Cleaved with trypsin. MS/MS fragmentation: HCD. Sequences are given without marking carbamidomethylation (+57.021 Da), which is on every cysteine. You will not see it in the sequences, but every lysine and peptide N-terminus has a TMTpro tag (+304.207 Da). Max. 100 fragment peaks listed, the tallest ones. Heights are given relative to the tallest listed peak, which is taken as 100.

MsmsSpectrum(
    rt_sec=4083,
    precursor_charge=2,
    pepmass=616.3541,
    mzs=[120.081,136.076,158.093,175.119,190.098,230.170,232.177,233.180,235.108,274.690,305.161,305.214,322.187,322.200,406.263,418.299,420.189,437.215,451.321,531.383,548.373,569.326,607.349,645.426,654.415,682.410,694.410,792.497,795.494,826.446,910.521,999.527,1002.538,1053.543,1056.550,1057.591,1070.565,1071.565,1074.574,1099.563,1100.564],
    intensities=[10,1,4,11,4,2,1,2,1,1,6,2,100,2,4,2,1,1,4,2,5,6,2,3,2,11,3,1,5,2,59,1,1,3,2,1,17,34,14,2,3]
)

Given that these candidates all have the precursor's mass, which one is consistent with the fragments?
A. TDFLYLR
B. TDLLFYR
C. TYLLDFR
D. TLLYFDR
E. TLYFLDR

C fits best. Matched b and y ions by option: 4 for A, 4 for B, 10 for C, 6 for D and 5 for E.

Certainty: confident, 99%
Ions assigned:
* 175.119 = y_1
* 322.187 = y_2
* 437.215 = y_3
* 826.446 = y_6
* 406.263 = b_1
* 569.326 = b_2
* 682.410 = b_3
* 795.494 = b_4
* 910.521 = b_5
* 1057.591 = b_6
* 158.093 = y_1-17
* 305.161 = y_2-17
* 420.189 = y_3-17
* 654.415 = a_3
* 607.349 = prec-18^2
* 120.081 = Imm-F
* 136.076 = Imm-Y
* 305.214 = cleaved tag